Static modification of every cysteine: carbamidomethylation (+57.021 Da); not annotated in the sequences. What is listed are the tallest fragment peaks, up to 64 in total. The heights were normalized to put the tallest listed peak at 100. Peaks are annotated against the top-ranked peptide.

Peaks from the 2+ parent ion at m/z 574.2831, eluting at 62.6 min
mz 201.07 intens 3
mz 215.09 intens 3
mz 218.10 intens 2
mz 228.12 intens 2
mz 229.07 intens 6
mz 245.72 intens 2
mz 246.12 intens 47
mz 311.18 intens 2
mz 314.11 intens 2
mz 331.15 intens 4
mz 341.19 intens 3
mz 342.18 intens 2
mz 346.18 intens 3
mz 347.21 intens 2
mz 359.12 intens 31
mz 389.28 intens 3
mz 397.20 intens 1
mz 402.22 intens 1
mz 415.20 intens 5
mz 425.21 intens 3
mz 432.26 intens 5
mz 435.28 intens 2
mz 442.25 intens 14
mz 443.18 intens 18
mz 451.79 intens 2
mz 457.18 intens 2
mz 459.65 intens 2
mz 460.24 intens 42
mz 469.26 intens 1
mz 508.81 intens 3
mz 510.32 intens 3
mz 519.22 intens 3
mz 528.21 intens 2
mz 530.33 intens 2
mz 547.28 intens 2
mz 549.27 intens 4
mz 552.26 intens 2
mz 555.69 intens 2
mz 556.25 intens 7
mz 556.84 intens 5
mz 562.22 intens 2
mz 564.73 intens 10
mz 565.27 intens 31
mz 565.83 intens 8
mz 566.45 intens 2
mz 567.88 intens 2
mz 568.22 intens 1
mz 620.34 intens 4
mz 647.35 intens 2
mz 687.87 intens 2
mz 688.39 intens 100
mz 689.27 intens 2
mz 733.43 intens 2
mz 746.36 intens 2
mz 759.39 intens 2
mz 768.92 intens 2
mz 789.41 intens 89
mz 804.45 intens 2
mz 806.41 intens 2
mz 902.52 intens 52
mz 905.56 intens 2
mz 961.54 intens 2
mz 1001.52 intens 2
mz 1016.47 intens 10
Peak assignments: 389.28 -> y3 | 688.39 -> y6 | 789.41 -> y7 | 902.52 -> y8 | 451.79 -> y8^2 | 1016.47 -> y9 | 508.81 -> y9^2 | 246.12 -> b2 | 359.12 -> b3 | 460.24 -> b4 | 759.39 -> b7 | 1001.52 -> b9 | 228.12 -> b2-H2O | 229.07 -> b2-NH3 | 341.19 -> b3-H2O | 442.25 -> b4-H2O | 443.18 -> b4-NH3 | 331.15 -> a3 | 432.26 -> a4 | 565.27 -> precursor-H2O^2 | 689.27 -> y6 13C
Best match: MNITPSDLEK [high]
Calculated mass: 1146.5591 Da
Matched intensity: 81%
Bonds covered: 6 of 9
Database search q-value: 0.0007
Observed mass: 1146.552 Da
Order not shown by the fragments: P5-D7, L8-E9

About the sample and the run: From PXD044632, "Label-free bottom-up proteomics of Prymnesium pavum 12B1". Sample organism: Prymnesium parvum. Experimental condition: strain: 12B1; material: lyophilized cell pellet; extract: tryptic peptides (urea/SDS lysate). The digest was prepared with trypsin. Peptides were fragmented with CID and the spectra were recorded on Orbitrap Fusion. Fragment m/z values are accurate only to about 0.5.